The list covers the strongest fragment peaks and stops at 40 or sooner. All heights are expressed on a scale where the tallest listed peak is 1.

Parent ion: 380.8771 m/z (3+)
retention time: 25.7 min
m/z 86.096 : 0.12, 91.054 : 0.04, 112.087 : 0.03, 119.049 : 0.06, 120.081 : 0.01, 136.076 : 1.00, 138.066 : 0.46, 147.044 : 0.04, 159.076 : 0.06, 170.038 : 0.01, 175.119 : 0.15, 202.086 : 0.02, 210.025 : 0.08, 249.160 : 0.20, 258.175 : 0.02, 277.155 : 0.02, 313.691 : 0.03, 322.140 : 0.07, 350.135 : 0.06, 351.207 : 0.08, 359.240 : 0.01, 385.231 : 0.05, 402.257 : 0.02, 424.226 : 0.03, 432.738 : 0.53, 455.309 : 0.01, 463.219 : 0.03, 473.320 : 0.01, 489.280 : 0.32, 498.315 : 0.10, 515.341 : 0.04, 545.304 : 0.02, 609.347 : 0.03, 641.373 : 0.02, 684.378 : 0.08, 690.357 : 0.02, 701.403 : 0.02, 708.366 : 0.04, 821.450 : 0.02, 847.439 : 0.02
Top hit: YLYE(cam)IARR [90%]
Mods: carbamidomethylation on E4
Formula: C52H81N15O14
Precursor mass error: +0.6 ppm
Backbone bonds with an ion: 6 of 7
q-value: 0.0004
Neutral mass: 1139.609 Da
Stretches of unproven order: A6-R7
Peak identities: 175.119 (y1), 402.257 (y3), 515.341 (y4), 258.175 (y4²⁺), 701.403 (y5), 351.207 (y5²⁺), 432.738 (y6²⁺), 489.280 (y7²⁺), 277.155 (b2), 385.231 (y3-NH3), 498.315 (y4-NH3), 684.378 (y5-NH3), 847.439 (y6-NH3), 424.226 (y6-NH3²⁺), 249.160 (a2), 322.140 (internal-YE(cam)-CO), 350.135 (internal-YE(cam)), 463.219 (internal-LYE(cam)), 86.096 (imm L/I), 112.087 (imm R-NH3), 136.076 (imm Y)

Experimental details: The sample under study is from Mus musculus. Conditions of this sample: material: keratinocytes; genotype: Cre-inducible TurboID-MAP3K1 transgenic. Digested with trypsin. Instrument = Orbitrap Eclipse; fragmentation = HCD.